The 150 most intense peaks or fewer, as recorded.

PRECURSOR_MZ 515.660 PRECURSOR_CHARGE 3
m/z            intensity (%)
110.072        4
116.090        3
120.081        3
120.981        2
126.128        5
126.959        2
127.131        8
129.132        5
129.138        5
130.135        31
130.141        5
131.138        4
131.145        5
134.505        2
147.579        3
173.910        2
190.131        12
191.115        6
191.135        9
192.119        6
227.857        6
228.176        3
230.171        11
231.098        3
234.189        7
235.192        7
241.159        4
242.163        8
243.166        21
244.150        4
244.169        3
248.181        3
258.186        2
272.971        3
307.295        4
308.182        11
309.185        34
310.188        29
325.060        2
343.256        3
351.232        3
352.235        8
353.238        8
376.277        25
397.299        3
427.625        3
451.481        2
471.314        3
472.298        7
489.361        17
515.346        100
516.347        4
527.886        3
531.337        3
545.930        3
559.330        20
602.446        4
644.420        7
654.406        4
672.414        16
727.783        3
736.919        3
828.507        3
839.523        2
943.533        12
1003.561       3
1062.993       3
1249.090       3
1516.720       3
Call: (tmt)-LESLVGDLIK(tmt) 99%
Explained intensity: 35% | Backbone bonds with an ion: 8 of 9 | Taxon: Drosophila melanogaster | Precursor neutral mass: 1543.958 Da
Peaks accounted for:
m/z 126.128: reporter
m/z 127.131: reporter
m/z 129.132: reporter
m/z 129.138: reporter
m/z 130.135: reporter
m/z 130.141: reporter
m/z 131.138: reporter
m/z 131.145: reporter
m/z 230.171: intact tag
m/z 343.256: b1
m/z 376.277: y1
m/z 472.298: b2
m/z 489.361: y2
m/z 531.337: a3
m/z 559.330: b3
m/z 602.446: y3
m/z 644.420: a4
m/z 654.406: b4-H2O
m/z 672.414: b4
m/z 828.507: b6
m/z 943.533: b7

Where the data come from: Organism of origin: Drosophila melanogaster. Sample details: extract: iPOND streptavidin pull-down of EdU-labelled nascent chromatin; multiplexed conditions: EdU pulse and thymidine chase replicates. Proteolytic enzyme: trypsin. Peptide fragmentation: HCD.